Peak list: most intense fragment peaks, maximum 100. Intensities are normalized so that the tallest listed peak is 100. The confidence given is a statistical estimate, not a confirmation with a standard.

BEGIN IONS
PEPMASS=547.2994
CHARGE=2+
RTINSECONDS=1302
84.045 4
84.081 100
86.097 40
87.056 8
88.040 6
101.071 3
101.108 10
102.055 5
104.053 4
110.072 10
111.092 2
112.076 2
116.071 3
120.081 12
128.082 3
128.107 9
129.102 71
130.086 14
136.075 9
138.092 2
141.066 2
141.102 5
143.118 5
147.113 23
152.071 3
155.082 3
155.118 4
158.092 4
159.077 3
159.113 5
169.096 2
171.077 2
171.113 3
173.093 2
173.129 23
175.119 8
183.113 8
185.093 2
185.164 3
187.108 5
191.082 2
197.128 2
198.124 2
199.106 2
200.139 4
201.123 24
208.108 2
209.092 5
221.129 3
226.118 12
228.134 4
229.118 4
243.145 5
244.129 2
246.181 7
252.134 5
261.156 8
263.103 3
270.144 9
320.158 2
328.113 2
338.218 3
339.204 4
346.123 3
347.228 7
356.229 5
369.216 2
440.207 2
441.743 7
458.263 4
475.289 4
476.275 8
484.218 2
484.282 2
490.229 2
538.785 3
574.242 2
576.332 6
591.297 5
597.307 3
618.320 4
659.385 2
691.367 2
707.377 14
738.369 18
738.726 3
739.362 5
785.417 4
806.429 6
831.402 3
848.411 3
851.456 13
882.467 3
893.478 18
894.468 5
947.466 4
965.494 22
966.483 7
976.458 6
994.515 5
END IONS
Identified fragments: y1 +K = 147.113 | y2 +V = 246.181 | y3 +T = 347.228 | y4 +E = 476.275 | y5 +D = 591.297 | y6 +F = 738.369 | y7 +I = 851.456 | y8 +N = 965.494 | b2 +KN = 243.145 | b3 +I = 356.229 | b5 +FD = 618.320 | b7 +ET = 848.411 | y1-H2O = 129.102 | y1-NH3 = 130.086 | y4-H2O = 458.263 | b2-NH3 = 226.118 | b3-H2O = 338.218 | b3-NH3 = 339.204 | a1 = 101.108 | precursor-NH3^2+ = 538.785 | internal-DET-H2O = 328.113 | internal-DET = 346.123 | internal-NIFD = 490.229 | immonium E-H2O = 84.045 | immonium K-NH3 = 84.081 | immonium L/I = 86.097 | immonium N = 87.056 | immonium D = 88.040 | immonium E = 102.055 | immonium F = 120.081
Peptide call: KNIFDETVK - 99%
PTMs: none; Error: +2.5 ppm; Matched intensity: 56%; Bond coverage: 8 of 8; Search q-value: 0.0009; From protein: Pyruvate:ferredoxin oxidoreductase (nifJ, E6MEU9); Residues: 54-62; Protein's organism: Pseudoramibacter alactolyticus; Precursor neutral mass: 1092.584 Da

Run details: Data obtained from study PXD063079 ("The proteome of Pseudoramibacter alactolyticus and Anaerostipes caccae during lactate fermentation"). The study covers Anaerostipes caccae and Pseudoramibacter alactolyticus. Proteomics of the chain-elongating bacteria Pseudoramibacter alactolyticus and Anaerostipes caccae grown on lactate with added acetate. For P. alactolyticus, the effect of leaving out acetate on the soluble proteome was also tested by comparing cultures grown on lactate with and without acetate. Experimental condition: material: cells; time: mid-exponential phase. Digest: trypsin. Instrument: Q Exactive, HCD.